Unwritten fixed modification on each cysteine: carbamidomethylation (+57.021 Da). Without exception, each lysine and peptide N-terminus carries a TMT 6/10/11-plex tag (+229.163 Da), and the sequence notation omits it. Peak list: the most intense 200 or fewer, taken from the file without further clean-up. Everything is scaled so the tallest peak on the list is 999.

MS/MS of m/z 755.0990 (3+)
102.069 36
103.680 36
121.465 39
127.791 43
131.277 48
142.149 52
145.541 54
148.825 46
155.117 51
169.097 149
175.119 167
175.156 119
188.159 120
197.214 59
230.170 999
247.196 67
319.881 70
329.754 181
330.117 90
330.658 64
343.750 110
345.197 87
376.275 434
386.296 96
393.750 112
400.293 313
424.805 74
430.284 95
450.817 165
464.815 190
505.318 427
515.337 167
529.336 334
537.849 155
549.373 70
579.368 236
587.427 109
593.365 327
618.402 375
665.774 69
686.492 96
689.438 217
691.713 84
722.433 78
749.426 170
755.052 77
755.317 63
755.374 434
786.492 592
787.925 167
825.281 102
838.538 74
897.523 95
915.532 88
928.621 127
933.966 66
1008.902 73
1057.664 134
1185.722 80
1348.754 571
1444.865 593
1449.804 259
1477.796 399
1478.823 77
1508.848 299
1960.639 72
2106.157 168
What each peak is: 169.097 PA internal | 230.170 tag ion | 343.750 b2++ | 376.275 y1+ | 393.750 y5++ | 400.293 b3++ | 464.815 b4++ | 505.318 y2+ | 529.336 b5++ | 587.427 b1+ | 593.365 b6++ | 618.402 y3+ | 686.492 b2+ | 689.438 y4+ | 749.426 prec-NH3+++ | 786.492 y5+ | 787.925 b9++ | 897.523 y6-H2O+ | 915.532 y6+ | 928.621 b4+ | 1057.664 b5+ | 1185.722 b6+ | 1348.754 b7+ | 1449.804 a8+ | 1477.796 b8+
Peptide: KVIEEQM[Dioxidation]EPALEK
Match probability: 90%
Runners-up: none
Mods: dioxidation on M7; Monoisotopic mass: 2262.2750 Da; Bond coverage: 12 of 12; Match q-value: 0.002; Protein: Leucine-rich PPR motif-containing protein, mitochondrial (Lrpprc, Q6PB66); Protein's organism: Mus musculus; Neutral mass: 2262.275 Da; Order not shown by the fragments: none

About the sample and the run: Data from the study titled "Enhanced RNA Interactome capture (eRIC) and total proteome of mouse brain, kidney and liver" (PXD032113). The sample analysed here came from Mus musculus. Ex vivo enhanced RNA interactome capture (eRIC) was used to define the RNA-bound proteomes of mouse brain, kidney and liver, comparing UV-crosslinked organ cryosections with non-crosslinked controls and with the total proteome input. Sample conditions: strain: C57BL/6J; genotype: wild type. Proteins were proteolysed with trypsin. The mass spectrometer used for acquisition was Orbitrap Fusion Lumos.